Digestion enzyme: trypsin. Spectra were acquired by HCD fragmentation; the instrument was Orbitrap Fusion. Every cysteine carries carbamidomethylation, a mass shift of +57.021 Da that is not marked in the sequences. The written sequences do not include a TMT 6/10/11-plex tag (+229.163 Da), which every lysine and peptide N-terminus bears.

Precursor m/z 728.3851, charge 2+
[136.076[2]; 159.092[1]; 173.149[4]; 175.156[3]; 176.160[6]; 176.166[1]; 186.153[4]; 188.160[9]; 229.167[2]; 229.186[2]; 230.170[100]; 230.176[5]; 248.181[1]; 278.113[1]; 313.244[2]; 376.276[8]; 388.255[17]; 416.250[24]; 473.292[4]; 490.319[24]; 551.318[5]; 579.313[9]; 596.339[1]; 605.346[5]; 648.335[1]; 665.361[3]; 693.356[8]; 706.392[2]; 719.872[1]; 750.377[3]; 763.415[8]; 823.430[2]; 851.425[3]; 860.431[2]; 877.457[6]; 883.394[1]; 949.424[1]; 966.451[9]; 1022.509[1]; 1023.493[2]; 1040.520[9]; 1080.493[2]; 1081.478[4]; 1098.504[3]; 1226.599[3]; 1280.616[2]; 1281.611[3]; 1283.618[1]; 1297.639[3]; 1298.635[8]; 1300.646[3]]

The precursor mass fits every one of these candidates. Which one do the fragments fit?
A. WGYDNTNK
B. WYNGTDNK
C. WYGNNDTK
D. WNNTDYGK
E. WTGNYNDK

Answer: B

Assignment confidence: 99%
Assignments: 136.08 immonium Y | 159.09 immonium W | 230.17 whole tag | 278.11 int(YN) | 376.28 y1+ | 388.26 a1+ | 416.25 b1+ | 473.29 y2-NH3+ | 490.32 y2+ | 551.32 a2+ | 579.31 b2+ | 605.35 y3+ | 665.36 a3+ | 693.36 b3+ | 706.39 y4+ | 719.87 precursor-NH3++ | 750.38 b4+ | 763.42 y5+ | 823.43 a5+ | 851.43 b5+ | 860.43 y6-NH3+ | 877.46 y6+ | 949.42 b6-NH3+ | 966.45 b6+ | 1022.51 y7-H2O+ | 1023.49 y7-NH3+ | 1040.52 y7+ | 1080.49 b7+